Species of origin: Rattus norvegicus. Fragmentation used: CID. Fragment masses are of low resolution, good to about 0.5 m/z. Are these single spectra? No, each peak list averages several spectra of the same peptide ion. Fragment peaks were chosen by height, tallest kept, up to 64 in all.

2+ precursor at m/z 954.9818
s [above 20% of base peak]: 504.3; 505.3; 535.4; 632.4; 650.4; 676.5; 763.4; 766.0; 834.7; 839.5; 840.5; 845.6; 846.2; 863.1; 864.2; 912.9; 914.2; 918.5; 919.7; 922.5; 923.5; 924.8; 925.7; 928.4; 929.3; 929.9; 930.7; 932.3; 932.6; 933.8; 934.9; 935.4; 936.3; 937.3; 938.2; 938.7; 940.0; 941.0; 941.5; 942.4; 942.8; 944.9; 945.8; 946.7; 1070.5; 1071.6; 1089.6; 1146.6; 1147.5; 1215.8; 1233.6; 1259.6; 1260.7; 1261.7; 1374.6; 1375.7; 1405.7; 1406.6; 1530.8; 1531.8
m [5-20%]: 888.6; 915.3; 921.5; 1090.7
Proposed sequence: ALGHGVDLGHIYGDSLER - 99%
Modifications: none; Formula: C83H129N25O27; Monoisotopic mass: 1907.9490 Da; Intensity explained: 50%; Cleavages seen: 11 of 17; Protein match: Prostaglandin G/H synthase 1 (Ptgs1, Q63921); Taxon: Rattus norvegicus
Peaks accounted for: 504.3 is y4, 505.3 is y4 iso1, 535.4 is b6, 632.4 is b7-H2O, 650.4 is b7, 676.5 is y6, 763.4 is b8, 766.0 is y14²⁺, 834.7 is y15²⁺, 839.5 is y7, 840.5 is y7 iso1, 863.1 is y16²⁺, 919.7 is y17²⁺, 945.8 is p-H2O²⁺, 1070.5 is b11, 1071.6 is b11 iso1, 1089.6 is y9, 1090.7 is y9 iso1, 1146.6 is y10, 1147.5 is y10 iso1, 1215.8 is b12-H2O, 1233.6 is b12, 1259.6 is y11, 1260.7 is y11 iso1, 1374.6 is y12, 1375.7 is y12 iso1, 1405.7 is b14, 1406.6 is b14 iso1, 1530.8 is y14, 1531.8 is y14 iso1